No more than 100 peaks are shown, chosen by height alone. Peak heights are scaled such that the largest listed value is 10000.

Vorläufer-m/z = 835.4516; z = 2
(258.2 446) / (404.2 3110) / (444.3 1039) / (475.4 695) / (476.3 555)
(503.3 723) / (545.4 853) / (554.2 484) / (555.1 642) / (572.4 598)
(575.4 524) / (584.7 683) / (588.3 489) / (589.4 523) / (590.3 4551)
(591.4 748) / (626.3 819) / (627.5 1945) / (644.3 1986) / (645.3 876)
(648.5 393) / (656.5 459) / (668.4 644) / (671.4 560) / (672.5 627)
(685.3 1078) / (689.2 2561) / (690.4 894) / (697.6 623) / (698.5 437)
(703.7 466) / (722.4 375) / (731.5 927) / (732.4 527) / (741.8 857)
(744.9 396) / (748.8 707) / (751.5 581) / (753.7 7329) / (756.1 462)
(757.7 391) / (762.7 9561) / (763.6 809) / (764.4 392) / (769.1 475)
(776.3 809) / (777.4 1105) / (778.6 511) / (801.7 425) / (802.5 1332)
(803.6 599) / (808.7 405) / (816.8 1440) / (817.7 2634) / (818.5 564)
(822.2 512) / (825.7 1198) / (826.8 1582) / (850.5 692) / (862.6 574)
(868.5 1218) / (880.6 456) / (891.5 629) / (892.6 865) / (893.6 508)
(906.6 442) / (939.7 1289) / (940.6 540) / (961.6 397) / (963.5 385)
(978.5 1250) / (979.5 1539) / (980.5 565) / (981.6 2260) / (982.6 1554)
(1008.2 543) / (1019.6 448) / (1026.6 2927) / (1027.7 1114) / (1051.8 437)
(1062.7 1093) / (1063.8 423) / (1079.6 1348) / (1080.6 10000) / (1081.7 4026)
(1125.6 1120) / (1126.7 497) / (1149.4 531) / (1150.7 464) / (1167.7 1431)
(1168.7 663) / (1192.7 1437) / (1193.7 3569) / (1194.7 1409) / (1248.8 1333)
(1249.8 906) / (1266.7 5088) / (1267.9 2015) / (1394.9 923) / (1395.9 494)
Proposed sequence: GMIN[Deamidated]KVSHLVSVKEQ (near certain, 98%)
Theoretical neutral mass: 1668.8869 Da | Share of listed intensity explained: 57% | Bond coverage: 11 of 14 | From protein: Large ribosomal subunit protein uL30 (rpmD, P19947) | Species: Bacillus subtilis | Measured neutral mass: 1668.889 Da
What each peak is: 1080.6 b10+, 762.7 b14++, 1266.7 b12+, 590.3 y5+, 1081.7 b10+ isotope, 404.2 y3+, 1026.6 y9+, 981.6 b9+, 1267.9 b12+ isotope, 644.3 b6+, 627.5 y11++, 826.8 p-H2O++, 982.6 b9+ isotope, 1167.7 b11+, 1248.8 b12-H2O+, 802.5 y7+, 939.7 y8+, 868.5 b8+, 1125.6 y10+, 1027.7 y9+ isotope, 731.5 b7+, 1394.9 b13+, 1249.8 b12-H2O+ isotope, 645.3 b6+ isotope, 545.4 b5+, 626.3 b6-H2O+, 591.4 y5+ isotope, 503.3 y4+, 850.5 b8-H2O+, 1168.7 b11+ isotope, 803.6 y7+ isotope, 572.4 y5-H2O+, 671.4 y6-H2O+, 940.6 y8+ isotope, 732.4 b7+ isotope, 1126.7 y10+ isotope, 1395.9 b13+ isotope, 1150.7 b11-NH3+, 258.2 y2-H2O+, 963.5 b9-H2O+

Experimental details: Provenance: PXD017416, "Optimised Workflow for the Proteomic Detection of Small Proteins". The sample under study is from Bacillus subtilis subsp. subtilis str. 168. Sample details: strain: 168 trp+; material: cells (intracellular proteins); extract: Arg-C digest; method: LTQ Orbitrap Elite, CID. The experiment used CID for fragmentation. Fragment tolerance: 0.5 m/z.